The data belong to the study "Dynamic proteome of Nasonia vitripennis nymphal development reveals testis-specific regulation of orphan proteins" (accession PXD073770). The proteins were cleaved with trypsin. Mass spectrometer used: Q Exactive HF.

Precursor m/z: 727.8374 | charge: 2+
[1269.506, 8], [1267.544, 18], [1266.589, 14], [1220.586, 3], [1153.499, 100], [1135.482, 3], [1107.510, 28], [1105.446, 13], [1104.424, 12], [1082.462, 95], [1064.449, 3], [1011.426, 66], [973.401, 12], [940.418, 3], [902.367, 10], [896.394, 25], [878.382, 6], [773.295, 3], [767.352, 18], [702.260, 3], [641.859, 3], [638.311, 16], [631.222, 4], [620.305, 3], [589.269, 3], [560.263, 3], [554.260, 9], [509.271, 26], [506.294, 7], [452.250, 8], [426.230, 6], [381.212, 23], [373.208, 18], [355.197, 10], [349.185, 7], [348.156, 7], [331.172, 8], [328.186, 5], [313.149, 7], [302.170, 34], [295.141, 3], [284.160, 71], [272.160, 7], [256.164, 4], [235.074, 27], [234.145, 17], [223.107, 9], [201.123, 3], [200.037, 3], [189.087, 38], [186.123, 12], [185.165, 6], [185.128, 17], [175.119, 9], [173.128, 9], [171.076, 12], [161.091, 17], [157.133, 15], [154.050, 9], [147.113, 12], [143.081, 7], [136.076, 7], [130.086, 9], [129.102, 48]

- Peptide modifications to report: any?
  None to report.

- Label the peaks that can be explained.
  129.102: y1-H2O | 130.086: y1-NH3 | 143.081: int AA | 147.113: y1 | 157.133: int IA-CO | 161.091: a2 | 171.076: b2-H2O | 173.128: int SI-CO | 185.128: int IA | 189.087: b2 | 201.123: int SI | 234.145: y2 | 256.164: int IAA | 272.160: int SIA | 284.160: b3-H2O | 302.170: b3 | 355.197: b4-H2O | 373.208: b4 | 381.212: y3 | 426.230: b5-H2O | 452.250: y4 | 509.271: y5 | 620.305: y6-H2O | 638.311: y6 | 767.352: y7 | 878.382: y8-H2O | 896.394: y8 | 1011.426: y9 | 1064.449: y10-H2O | 1082.462: y10 | 1135.482: y11-H2O | 1153.499: y11 | 1266.589: y12

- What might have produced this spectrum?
  TSIAADEEEGAFSK (firm)

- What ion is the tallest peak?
  The ion y11 accounts for m/z 1153.499: the last 11 residues (AADEEEGAFSK), charge 1+.